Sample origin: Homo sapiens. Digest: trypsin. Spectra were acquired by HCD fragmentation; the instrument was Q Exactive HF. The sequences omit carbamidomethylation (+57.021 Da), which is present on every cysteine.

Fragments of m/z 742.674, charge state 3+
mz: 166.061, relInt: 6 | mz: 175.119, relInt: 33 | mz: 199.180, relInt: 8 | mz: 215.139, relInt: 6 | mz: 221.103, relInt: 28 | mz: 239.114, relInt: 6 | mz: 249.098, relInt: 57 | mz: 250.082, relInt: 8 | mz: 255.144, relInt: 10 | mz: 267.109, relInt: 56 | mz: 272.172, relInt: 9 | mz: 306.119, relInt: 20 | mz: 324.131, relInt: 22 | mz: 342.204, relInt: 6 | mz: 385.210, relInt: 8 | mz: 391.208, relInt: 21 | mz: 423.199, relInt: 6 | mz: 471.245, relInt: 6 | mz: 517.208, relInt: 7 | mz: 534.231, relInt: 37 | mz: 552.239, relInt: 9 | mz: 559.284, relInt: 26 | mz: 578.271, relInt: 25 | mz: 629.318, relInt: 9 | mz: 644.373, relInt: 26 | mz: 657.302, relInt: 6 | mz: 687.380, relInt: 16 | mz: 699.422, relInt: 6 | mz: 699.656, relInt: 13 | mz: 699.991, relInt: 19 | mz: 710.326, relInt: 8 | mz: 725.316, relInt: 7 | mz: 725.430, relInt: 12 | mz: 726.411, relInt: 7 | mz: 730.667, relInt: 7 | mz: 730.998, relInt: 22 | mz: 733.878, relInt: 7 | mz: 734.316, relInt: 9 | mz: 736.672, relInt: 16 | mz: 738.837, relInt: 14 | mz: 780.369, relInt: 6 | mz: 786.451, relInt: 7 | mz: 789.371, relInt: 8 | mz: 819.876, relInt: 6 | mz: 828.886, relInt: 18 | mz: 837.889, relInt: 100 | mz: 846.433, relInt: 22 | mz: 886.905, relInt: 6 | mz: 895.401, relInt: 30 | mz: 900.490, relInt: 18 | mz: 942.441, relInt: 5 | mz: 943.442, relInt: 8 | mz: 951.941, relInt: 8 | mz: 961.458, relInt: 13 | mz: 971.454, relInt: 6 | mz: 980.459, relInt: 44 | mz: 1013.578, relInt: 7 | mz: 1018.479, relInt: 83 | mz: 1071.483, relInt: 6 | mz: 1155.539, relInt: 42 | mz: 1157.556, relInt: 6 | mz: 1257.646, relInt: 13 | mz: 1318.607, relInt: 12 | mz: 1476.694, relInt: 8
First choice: EHGIDPTGTYHGDSDLQLDR (99%)
PTMs: none; Formula: C93H140N28O36; Calculated mass: 2224.9985 Da; Explained intensity: 73%; Bond coverage: 16 of 19; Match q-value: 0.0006; Source protein: Tubulin beta chain (TUBB, P07437); Residues: 27-46; Species: Homo sapiens; Residues whose order the peaks leave open: L16-D19
Ions assigned: 175.119 = y1, 644.373 = y5, 846.433 = y7, 961.458 = y8, 1018.479 = y9, 1155.539 = y10, 578.271 = y10(2+), 1318.607 = y11, 710.326 = y12(2+), 1476.694 = y13, 738.837 = y13(2+), 789.371 = y14(2+), 837.889 = y15(2+), 895.401 = y16(2+), 951.941 = y17(2+), 980.459 = y18(2+), 699.656 = y19(3+), 267.109 = b2, 324.131 = b3, 552.239 = b5, 1071.483 = b10, 734.316 = b14(2+), 943.442 = y8-H2O, 780.369 = y14-H2O(2+), 828.886 = y15-H2O(2+), 886.905 = y16-NH3(2+), 971.454 = y18-H2O(2+), 249.098 = b2-H2O, 306.119 = b3-H2O, 534.231 = b5-H2O, 725.316 = b14-H2O(2+), 239.114 = a2, 736.672 = precursor-H2O(3+), 423.199 = int HGID, 657.302 = int PTGTYH, 699.991 = y19(3+) 13C